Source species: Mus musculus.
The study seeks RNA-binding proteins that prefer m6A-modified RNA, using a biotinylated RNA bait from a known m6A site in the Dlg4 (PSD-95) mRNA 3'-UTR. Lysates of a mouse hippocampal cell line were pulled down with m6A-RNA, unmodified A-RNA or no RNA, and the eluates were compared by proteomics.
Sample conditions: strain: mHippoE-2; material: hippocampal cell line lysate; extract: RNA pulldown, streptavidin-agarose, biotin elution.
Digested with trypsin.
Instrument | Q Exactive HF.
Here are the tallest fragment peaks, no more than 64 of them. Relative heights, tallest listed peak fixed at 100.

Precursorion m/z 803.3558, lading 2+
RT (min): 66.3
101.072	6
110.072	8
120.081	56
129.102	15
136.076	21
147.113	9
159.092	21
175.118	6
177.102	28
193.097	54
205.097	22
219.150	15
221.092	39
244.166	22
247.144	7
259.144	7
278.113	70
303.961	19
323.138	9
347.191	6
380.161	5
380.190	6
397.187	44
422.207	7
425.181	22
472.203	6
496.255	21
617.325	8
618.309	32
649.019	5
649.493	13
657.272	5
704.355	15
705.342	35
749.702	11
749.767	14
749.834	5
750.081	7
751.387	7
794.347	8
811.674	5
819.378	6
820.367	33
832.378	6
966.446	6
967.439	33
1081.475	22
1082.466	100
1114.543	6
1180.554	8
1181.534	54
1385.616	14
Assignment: GYGFVDFDSPSSAQ[+0.9840]K, near certain, 98%
Bonds covered: 10 of 14 | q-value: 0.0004 | Source protein: RNA-binding motif, single-stranded-interacting protein 2 (Rbms2, Q8VC70) | Residues: 100-114 | Organism: Mus musculus | Measured neutral mass: 1604.697 Da
Fragment assignments:
101.072	6 ?
110.072	8 ?
120.081	56 immonium F
129.102	15 y1-H2O
136.076	21 immonium Y
147.113	9 y1
159.092	21 ?
175.118	6 ?
177.102	28 internal-GF-CO
193.097	54 a2
205.097	22 internal-GF
219.150	15 internal-FV-CO
221.092	39 b2
244.166	22 ?
247.144	7 internal-FV
259.144	7 ?
278.113	70 b3
303.961	19 ?
323.138	9 ?
347.191	6 y3
380.161	5 ?
380.190	6 ?
397.187	44 a4
422.207	7 ?
425.181	22 b4
472.203	6 internal-PSSAQ[+0.9840]
496.255	21 ?
617.325	8 ?
618.309	32 y6
649.019	5 ?
649.493	13 ?
657.272	5 ?
704.355	15 ?
705.342	35 y7
749.702	11 ?
749.767	14 ?
749.834	5 ?
750.081	7 ?
751.387	7 ?
794.347	8 parent-H2O 2+
811.674	5 ?
819.378	6 ?
820.367	33 y8
832.378	6 ?
966.446	6 ?
967.439	33 y9
1081.475	22 ?
1082.466	100 y10
1114.543	6 ?
1180.554	8 ?
1181.534	54 y11
1385.616	14 y13